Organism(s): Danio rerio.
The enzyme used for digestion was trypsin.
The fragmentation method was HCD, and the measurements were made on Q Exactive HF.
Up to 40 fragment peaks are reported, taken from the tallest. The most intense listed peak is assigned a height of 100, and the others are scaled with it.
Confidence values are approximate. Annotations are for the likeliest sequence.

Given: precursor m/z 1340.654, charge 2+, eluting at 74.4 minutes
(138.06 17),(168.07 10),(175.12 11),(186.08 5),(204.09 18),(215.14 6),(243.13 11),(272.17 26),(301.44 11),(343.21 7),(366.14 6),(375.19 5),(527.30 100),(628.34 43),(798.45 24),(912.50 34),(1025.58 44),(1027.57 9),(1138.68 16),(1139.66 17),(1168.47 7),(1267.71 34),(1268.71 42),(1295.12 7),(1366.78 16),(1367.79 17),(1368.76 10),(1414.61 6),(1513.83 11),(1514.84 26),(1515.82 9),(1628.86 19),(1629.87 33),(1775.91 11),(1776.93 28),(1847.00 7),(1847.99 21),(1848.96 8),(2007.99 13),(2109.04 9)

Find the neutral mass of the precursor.
Subtract 1.00728 from the m/z and multiply the result by 2: 2679.293 Da.

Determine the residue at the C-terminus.
Arginine, written R.

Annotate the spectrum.
y1: 175.12
a2: 215.14
b2: 243.13
y2: 272.17
y3: 343.21
y5: 527.30
y6: 628.34
y8: 798.45
y9: 912.50
y10: 1025.58
y11: 1138.68
y12: 1267.71
y12 13C: 1268.71
y13: 1366.78
y14: 1513.83
y15: 1628.86
y15 13C: 1629.87
y16: 1775.91
y17: 1847.00

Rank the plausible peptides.
LEDQSTC(+57.02)AFDFVEILNGLTPSAPR (0.99)